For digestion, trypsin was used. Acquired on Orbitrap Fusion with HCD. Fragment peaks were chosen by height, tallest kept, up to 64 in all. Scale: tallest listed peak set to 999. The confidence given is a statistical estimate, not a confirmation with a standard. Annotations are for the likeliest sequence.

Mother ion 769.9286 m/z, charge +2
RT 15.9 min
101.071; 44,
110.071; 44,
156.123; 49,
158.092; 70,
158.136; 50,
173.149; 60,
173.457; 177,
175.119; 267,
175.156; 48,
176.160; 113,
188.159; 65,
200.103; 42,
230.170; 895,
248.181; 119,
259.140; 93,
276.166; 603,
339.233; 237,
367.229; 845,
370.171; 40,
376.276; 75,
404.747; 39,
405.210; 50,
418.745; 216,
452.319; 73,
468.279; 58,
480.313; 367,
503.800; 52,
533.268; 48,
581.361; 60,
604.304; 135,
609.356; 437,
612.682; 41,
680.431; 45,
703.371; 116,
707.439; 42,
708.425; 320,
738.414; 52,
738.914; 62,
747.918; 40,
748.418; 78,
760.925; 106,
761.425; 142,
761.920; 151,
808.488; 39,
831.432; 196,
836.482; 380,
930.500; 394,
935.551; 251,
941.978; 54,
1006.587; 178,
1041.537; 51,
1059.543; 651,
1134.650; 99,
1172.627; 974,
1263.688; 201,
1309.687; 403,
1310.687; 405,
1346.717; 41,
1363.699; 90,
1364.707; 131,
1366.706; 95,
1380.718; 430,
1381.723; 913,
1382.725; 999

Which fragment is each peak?
y1 +R 175.119, y2 +T 276.166, y3 +E 405.210, y4 +Q 533.268, y5 +A 604.304, y6 +V 703.371, y7 +Q 831.432, y8 +V 930.500, y9 +E 1059.543, y10 +I 1172.627, b1 +[TMT6plex]-H 367.229, b2 +I 480.313, b3 +E 609.356, b4 +V 708.425, b5 +Q 836.482, b5(2+) 418.745, b6 +V 935.551, b6(2+) 468.279, b7 +A 1006.587, b7(2+) 503.800, b8 +Q 1134.650, b9 +E 1263.688, y1-17 158.092, y2-17 259.140, y9-18 1041.537, b10-18 1346.717, a1 339.233, a2 452.319, a3 581.361, a4 680.431, a5 808.488, parent-18(2+) 760.925, internal-AQ 200.103, Imm-Q 101.071, Imm-H 110.071, whole tag 230.170, parent-18(2+)+i 761.425, parent-18(2+)+2i 761.920

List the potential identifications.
{"[TMT6plex]-HIEVQVAQETR": "near certain, 99%"}

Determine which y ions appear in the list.
y1, y2, y3, y4, y5, y6, y7, y8, y9 and y10.